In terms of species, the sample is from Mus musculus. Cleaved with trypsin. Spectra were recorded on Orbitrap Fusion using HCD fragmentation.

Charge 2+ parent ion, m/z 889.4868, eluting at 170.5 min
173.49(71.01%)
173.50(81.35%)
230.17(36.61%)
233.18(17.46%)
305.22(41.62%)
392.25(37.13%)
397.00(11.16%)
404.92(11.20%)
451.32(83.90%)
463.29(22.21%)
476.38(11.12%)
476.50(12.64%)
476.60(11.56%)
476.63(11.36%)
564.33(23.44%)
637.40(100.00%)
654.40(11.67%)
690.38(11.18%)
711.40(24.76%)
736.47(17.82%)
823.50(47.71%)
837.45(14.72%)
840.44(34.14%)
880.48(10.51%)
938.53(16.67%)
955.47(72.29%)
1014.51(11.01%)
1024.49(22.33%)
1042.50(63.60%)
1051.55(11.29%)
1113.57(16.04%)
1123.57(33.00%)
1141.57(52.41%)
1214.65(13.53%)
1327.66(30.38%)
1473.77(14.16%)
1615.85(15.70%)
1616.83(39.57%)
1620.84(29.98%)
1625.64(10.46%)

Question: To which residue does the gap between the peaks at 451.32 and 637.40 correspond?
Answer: The difference is 186.08, which corresponds to tryptophan (W), residue mass 186.08.

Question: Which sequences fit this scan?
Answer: [+304.2071]-SATFEDSVWK[+304.2071] - almost certain, 99%

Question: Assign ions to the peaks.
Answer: tag ion at 305.22, b1 at 392.25, y1 at 451.32, b2 at 463.29, b3 at 564.33, y2 at 637.40, b4 at 711.40, y3 at 736.47, y4 at 823.50, b5 at 840.44, parent-H2O^2 at 880.48, y5 at 938.53, b6 at 955.47, a7 at 1014.51, b7-H2O at 1024.49, b7 at 1042.50, b8-H2O at 1123.57, b8 at 1141.57, y7 at 1214.65, b9 at 1327.66